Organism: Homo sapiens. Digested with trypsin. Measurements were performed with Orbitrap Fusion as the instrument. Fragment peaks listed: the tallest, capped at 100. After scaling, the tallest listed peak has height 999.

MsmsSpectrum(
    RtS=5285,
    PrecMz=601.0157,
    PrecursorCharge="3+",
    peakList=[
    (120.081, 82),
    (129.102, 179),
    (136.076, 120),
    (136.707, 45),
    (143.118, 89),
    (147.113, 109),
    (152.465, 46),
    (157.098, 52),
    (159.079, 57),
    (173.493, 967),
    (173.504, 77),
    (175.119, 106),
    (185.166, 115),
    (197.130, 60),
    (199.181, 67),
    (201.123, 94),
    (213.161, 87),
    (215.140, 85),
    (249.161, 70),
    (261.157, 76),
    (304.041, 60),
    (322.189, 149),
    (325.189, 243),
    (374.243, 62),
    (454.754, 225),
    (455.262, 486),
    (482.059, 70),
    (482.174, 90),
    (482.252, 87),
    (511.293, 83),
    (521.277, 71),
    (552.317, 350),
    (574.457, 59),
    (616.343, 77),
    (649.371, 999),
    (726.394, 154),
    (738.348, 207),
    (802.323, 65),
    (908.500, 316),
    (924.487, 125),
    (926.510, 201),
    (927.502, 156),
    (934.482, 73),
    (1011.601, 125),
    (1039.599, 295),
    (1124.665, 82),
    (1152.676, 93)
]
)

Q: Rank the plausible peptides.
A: {"VRPASTGGLSLLPPPPGGK": "99%"}

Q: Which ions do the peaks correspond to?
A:
120.081  b2-NH3++
129.102  y1-H2O
147.113  y1
159.079  int AS
201.123  int LS
261.157  y3
325.189  y7++
454.754  b10-H2O++
455.262  y5
552.317  y6
649.371  y7
726.394  b8
908.500  b10-H2O
926.510  b10
1011.601  a11
1039.599  b11
1152.676  b12